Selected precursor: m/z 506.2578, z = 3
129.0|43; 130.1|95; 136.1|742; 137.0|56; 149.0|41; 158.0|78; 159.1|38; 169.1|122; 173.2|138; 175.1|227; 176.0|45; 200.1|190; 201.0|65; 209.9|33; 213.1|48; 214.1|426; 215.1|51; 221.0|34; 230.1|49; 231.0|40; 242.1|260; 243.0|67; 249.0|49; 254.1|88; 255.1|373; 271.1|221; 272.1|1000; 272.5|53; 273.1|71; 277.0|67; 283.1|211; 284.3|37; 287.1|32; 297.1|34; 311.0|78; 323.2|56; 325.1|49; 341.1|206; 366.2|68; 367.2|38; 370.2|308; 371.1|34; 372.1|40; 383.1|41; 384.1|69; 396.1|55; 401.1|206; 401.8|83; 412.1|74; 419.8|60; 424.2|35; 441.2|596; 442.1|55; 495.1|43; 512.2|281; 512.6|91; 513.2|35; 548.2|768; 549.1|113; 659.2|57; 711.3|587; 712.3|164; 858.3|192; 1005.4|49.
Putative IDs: {"[+57.0215]-AIQAAFFYFEPR": "fairly high"}
Mods: carbamidomethylation on the N-terminus; Molecular formula: C74H101N17O18; Calculated mass: 1515.7510 Da; Share of listed intensity explained: 70%; Residues whose order the peaks leave open: none
Ions assigned: y(1) 175.1, y(2) 272.1, y(3) 401.1, y(4) 548.2, y(5) 711.3, y(6) 858.3, y(7) 1005.4, b(1) 129.0, b(2) 242.1, b(3) 370.2, b(4) 441.2, b(5) 512.2, b(6) 659.2, y(1)-NH3 158.0, y(2)-H2O 254.1, y(2)-NH3 255.1, y(3)-NH3 384.1, b(4)-NH3 424.2, a(2) 214.1, Y immonium 136.1, b(3) M+1 371.1, b(4) M+1 442.1, y(4) M+1 549.1, y(5) M+1 712.3

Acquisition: Proteins were cut into peptides with trypsin. The spectra were recorded with HCD fragmentation. The fragment scans are low resolution (about ±0.5 m/z).